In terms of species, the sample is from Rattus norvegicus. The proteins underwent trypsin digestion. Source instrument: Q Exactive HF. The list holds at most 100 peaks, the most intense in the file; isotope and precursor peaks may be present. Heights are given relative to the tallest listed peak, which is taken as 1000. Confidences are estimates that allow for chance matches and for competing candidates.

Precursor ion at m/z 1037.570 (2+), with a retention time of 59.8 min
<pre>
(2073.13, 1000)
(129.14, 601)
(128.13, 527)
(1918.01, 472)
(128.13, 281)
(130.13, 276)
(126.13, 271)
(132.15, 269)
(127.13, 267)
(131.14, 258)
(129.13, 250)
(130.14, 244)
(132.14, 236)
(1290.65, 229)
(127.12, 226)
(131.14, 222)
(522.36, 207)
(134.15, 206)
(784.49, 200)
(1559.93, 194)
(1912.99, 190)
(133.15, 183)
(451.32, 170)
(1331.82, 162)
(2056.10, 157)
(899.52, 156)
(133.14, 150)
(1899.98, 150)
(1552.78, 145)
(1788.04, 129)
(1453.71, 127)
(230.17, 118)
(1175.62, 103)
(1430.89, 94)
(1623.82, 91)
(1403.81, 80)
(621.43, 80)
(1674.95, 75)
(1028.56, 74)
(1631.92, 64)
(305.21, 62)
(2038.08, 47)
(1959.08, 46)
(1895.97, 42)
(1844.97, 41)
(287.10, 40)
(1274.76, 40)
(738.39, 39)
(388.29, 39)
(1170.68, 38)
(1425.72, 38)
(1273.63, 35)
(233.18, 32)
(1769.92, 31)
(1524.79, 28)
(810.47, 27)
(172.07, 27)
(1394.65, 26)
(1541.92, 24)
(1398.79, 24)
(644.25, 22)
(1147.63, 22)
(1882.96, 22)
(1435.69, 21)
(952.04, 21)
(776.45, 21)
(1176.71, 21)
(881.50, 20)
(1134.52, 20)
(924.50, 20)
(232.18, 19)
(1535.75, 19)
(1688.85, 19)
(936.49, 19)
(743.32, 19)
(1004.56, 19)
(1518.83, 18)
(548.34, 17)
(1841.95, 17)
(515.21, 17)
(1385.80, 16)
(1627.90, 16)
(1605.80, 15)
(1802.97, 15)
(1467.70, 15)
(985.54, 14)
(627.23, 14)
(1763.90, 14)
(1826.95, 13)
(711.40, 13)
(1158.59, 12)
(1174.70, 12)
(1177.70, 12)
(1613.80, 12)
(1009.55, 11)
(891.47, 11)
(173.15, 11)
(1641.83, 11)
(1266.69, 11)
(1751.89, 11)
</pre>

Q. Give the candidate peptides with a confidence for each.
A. NGDLDEVK[TMTpro]DYVAK[TMTpro]
Assignment confidence: 99%
Other candidates: none found

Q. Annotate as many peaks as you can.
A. 451.32 is y(1), 522.36 is y(2), 621.43 is y(3), 784.49 is y(4), 899.52 is y(5), 1331.82 is y(6), 1430.89 is y(7), 1559.93 is y(8), 1674.95 is y(9), 1788.04 is y(10), 952.04 is y(11)++, 172.07 is b(2), 287.10 is b(3), 515.21 is b(5), 644.25 is b(6), 743.32 is b(7), 1175.62 is b(8), 1290.65 is b(9), 1453.71 is b(10), 1552.78 is b(11), 1623.82 is b(12), 881.50 is y(5)-H2O, 1541.92 is y(8)-H2O, 627.23 is b(6)-NH3, 1158.59 is b(8)-NH3, 1273.63 is b(9)-NH3, 1435.69 is b(10)-H2O, 1535.75 is b(11)-NH3, 1605.80 is b(12)-H2O, 1147.63 is a(8), 1425.72 is a(10), 1524.79 is a(11), 1028.56 is parent-H2O++, 548.34 is internal K[TMTpro]D, 711.40 is internal K[TMTpro]DY, 776.45 is internal DEVK[TMTpro], 810.47 is internal VK[TMTpro]DY, 305.21 is cleaved tag, 126.13 is tag reporter, 127.12 is tag reporter, 127.13 is tag reporter, 128.13 is tag reporter, 128.13 is tag reporter, 129.13 is tag reporter, 129.14 is tag reporter, 130.13 is tag reporter, 130.14 is tag reporter, 131.14 is tag reporter, 131.14 is tag reporter, 132.14 is tag reporter, 132.15 is tag reporter, 133.14 is tag reporter, 133.15 is tag reporter, 134.15 is tag reporter

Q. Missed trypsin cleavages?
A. Cleavage was missed after K8, for a total of 1.

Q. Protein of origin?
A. Myotrophin (Mtpn, P62775), residues 12 to 24.

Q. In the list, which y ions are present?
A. y1, y2, y3, y4, y5, y6, y7, y8, y9, y10 and y11.